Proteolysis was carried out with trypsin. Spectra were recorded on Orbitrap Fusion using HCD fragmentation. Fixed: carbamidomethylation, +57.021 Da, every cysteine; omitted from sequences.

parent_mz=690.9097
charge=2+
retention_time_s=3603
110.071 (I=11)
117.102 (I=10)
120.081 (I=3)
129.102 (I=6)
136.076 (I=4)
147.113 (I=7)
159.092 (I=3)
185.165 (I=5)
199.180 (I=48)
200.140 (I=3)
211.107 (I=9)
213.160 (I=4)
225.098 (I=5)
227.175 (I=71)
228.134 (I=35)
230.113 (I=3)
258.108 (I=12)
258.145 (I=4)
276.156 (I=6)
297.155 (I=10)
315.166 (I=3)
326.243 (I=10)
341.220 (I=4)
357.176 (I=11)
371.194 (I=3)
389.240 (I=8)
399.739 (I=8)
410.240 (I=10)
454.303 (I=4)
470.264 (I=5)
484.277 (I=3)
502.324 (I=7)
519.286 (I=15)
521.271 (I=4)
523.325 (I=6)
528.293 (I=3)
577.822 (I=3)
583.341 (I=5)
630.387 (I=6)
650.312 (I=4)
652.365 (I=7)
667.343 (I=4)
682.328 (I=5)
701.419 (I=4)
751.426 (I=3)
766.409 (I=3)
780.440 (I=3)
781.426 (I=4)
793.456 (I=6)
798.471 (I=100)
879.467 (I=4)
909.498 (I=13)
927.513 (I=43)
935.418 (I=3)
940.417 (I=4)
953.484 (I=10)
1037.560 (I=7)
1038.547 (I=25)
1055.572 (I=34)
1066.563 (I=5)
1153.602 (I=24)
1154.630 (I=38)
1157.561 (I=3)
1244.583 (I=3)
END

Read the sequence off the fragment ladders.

Precursor neutral mass is 1379.805 Da (m/z 690.9097, charge state 2+).

y ions, from the C-terminus, starting at water plus a proton (19.018):
y1 147.113: +128.095 = K
y2 276.156: +129.043 = E
y3 389.240: +113.084 = L/I
y4 502.324: +113.084 = L/I
y5 630.387: +128.063 = Q
y6 701.419: +71.032 = A
y7 798.471: +97.052 = P
y8 927.513: +129.042 = E
y9 1055.572: +128.059 = Q
y10 1154.630: +99.058 = V
Intact peptide (MH+) less the final y ion: 226.18 = tentatively L/I + L/I

b ions read from the N-terminal end; the starting point is a proton (1.007):
b2 227.175: +226.168 = tentatively L/I + L/I
b3 326.243: +99.068 = V
b4 454.303: +128.060 = Q
b5 583.341: +129.038 = E
b7 751.426: +168.085 = a gap, perhaps A + P

These steps get as far as [gap 226.168]VQEPAQLLEK, leaving the gaps open. L stands for leucine or isoleucine, which have the same mass.

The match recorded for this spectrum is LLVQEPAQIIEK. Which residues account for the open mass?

LL weighs 226.168, for the gap of 226.168.
The whole peptide comes to 1379.802 Da, against 1379.805 measured.

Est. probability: 0.99
Marked peaks:
- y1-H2O, 129.102
- y1, 147.113
- internal-LV-CO, 185.165
- a2, 199.180
- internal-VQ-CO, 200.140
- internal-LV, 213.160
- b2, 227.175
- internal-VQ, 228.134
- internal-QE-CO, 230.113
- internal-QE, 258.108
- y2-H2O, 258.145
- y2, 276.156
- internal-PAQ, 297.155
- b3, 326.243
- internal-LVQ, 341.220
- internal-VQE, 357.176
- y3, 389.240
- y7(2+), 399.739
- internal-PAQI, 410.240
- b4, 454.303
- internal-LVQE, 470.264
- internal-QIIE, 484.277
- y4, 502.324
- y9-H2O(2+), 519.286
- internal-PAQII, 523.325
- y9(2+), 528.293
- y10(2+), 577.822
- b5, 583.341
- y5, 630.387
- internal-PAQIIE, 652.365
- y6, 701.419
- b7, 751.426
- y7, 798.471
- y8-H2O, 909.498
- y8, 927.513
- y9-H2O, 1037.560
- y9-NH3, 1038.547
- y9, 1055.572
- y10, 1154.630